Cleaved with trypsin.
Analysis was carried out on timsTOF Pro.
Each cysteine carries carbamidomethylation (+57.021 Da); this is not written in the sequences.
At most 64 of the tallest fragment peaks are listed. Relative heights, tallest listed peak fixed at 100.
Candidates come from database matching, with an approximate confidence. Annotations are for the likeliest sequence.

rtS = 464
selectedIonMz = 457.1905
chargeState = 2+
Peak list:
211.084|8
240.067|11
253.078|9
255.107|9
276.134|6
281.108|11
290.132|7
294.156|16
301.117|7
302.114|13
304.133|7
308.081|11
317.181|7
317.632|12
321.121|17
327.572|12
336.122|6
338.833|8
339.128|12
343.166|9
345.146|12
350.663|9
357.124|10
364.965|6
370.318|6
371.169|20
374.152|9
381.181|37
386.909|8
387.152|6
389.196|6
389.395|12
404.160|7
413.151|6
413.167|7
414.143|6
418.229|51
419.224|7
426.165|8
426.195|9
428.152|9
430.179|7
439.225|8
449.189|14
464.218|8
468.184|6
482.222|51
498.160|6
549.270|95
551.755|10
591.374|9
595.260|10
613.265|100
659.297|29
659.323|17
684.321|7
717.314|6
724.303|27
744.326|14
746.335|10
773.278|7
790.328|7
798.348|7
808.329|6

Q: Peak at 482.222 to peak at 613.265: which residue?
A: gap=131.043; residue=methionine (M); residue mass=131.040

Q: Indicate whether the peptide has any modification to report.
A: Yes. Reportable: oxidation on M7.

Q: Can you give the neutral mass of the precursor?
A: Computed: 912.366 Da. Method: (m/z − 1.00728) × 2.

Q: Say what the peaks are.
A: 613.265 y5, 549.270 y5-64, 418.229 y4-64, 482.222 y4, 381.181 y3, 724.303 y6-17, 371.169 y6^2, 595.260 y5-18, 464.218 y4-18, 798.348 y7, 317.181 y3-64, 301.117 b3, 336.122 internal-TSM[Oxidation], 414.143 b4-18

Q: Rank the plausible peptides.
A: {"DGQMTSM[Oxidation]K": "99%"}

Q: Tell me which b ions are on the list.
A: b3.

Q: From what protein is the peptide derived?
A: Thioredoxin (CCNA_03653, A0A0H3CDN9), residues 82 to 89.

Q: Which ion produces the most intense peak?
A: At m/z 613.265 the ion is y5, which denotes the last 5 residues (MTSMK), charge 1+.